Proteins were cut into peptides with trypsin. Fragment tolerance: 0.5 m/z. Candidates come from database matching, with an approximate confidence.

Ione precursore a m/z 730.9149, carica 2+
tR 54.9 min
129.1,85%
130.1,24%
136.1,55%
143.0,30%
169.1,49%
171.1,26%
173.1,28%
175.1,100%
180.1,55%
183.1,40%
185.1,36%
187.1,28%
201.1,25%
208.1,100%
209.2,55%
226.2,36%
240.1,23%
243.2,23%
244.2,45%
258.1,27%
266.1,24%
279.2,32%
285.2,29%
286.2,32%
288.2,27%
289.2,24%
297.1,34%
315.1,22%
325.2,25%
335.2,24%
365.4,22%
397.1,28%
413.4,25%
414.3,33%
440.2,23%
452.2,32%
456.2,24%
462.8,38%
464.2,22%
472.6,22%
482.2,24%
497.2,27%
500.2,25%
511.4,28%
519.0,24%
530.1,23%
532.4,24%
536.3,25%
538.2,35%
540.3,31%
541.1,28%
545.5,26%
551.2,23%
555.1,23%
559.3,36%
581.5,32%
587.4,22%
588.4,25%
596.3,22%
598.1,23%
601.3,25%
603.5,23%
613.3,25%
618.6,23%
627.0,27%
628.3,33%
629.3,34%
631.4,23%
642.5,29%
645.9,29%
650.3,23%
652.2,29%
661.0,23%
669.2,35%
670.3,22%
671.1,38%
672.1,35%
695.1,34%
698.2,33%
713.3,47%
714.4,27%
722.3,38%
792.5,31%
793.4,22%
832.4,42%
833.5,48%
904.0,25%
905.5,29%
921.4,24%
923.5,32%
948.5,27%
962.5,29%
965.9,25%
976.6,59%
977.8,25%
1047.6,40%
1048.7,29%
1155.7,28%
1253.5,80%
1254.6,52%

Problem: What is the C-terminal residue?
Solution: The residue is arginine (R).

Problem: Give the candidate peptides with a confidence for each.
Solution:
1. GLNEAAIVNKYLR | 99%

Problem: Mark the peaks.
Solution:
175.1: y1
976.6: y8
136.1: imm. Y
1047.6: y9
722.3: parent-H2O 2+
414.3: b4
792.5: y6
143.0: a2
1048.7: y9 13C
905.5: y7
645.9: y11 2+
285.2: b3
1155.7: b11-H2O
397.1: b4-NH3
288.2: y2
171.1: b2
977.8: y8 13C

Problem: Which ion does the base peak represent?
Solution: The ion at m/z 175.1 is y1, corresponding to the last residue (R), charge 1+.